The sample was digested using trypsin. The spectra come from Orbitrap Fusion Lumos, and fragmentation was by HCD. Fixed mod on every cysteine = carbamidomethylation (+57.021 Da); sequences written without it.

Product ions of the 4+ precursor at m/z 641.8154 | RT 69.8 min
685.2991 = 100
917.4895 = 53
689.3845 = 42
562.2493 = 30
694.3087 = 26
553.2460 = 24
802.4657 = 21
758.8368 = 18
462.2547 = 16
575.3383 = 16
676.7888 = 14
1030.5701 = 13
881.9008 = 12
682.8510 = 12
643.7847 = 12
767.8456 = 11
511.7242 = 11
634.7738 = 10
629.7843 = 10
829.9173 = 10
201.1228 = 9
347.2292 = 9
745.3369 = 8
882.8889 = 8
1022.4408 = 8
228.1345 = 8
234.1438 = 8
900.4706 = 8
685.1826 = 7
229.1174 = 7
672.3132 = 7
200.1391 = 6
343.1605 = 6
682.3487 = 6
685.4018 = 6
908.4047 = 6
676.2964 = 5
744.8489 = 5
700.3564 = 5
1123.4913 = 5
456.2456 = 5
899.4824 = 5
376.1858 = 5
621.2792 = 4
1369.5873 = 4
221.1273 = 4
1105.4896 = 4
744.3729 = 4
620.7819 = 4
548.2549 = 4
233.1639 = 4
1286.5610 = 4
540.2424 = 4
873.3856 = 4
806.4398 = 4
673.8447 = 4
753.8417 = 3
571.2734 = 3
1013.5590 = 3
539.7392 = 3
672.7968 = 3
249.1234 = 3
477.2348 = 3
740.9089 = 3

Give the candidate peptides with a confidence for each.
NLQHHDYNTYTFLDLNLDLSK [0.99]

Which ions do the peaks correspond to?
a2 at 200.1391, internal LS at 201.1228, internal TF-CO at 221.1273, b2 at 228.1345, internal LD at 229.1174, y2 at 234.1438, internal TF at 249.1234, internal DLN at 343.1605, y3 at 347.2292, internal FLD at 376.1858, internal LDLN at 456.2456, y4 at 462.2547, internal TFLD at 477.2348, b8^2 at 511.7242, b9-H2O^2 at 553.2460, b9^2 at 562.2493, y5 at 575.3383, b10-H2O^2 at 634.7738, b10^2 at 643.7847, b11-H2O^2 at 685.2991, y6 at 689.3845, b11^2 at 694.3087, b6 at 745.3369, b12-H2O^2 at 758.8368, b12^2 at 767.8456, y7 at 802.4657, b14-NH3^2 at 873.3856, b14^2 at 881.9008, y8-H2O at 899.4824, y8-NH3 at 900.4706, b7 at 908.4047, y8 at 917.4895, y9-NH3 at 1013.5590, b8 at 1022.4408, y9 at 1030.5701, b9-H2O at 1105.4896, b9 at 1123.4913, b10 at 1286.5610, b11-H2O at 1369.5873

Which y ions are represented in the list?
y2, y3, y4, y5, y6, y7, y8 and y9.

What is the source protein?
NADH dehydrogenase [ubiquinone] flavoprotein 3, mitochondrial (Ndufv3, Q8BK30), residues 69 to 89.

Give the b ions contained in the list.
b2, b6, b7, b8, b9, b10, b11, b12 and b14.

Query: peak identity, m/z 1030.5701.
m/z: 1030.5701 | Ion: y9 | Description: the last 9 residues (LDLNLDLSK), charge 1+